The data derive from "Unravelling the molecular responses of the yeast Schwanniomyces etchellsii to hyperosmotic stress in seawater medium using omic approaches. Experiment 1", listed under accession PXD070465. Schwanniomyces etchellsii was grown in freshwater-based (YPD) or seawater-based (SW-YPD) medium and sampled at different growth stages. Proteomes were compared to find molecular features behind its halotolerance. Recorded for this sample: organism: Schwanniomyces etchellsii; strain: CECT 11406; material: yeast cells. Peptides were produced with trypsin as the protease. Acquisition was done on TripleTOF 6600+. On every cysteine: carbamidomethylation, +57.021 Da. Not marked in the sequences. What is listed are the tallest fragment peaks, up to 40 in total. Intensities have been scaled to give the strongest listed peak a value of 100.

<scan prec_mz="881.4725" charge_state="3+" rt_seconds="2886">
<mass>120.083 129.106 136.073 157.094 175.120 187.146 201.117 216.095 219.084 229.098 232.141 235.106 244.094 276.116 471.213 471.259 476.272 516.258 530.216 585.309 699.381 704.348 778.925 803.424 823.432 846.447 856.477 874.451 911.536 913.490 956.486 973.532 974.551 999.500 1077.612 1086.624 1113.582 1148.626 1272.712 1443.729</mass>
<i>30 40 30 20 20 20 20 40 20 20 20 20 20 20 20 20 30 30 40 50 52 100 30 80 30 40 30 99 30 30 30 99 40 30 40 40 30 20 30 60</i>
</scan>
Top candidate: TDLSEPERISTTLLLVAVNNIMGR [strong]
Chemical formula: C113H196N32O38S; Share of listed intensity explained: 43%; Backbone bonds with an ion: 9 of 23; Measured neutral mass: 2641.396 Da
Fragment annotation:
mz,ion
175.120,y1
232.141,y2
476.272,y4
704.348,y6
778.925,b14++
803.424,y7
874.451,y8
956.486,y9-NH3
973.532,y9
1086.624,y10
1148.626,y21-NH3++
1443.729,b13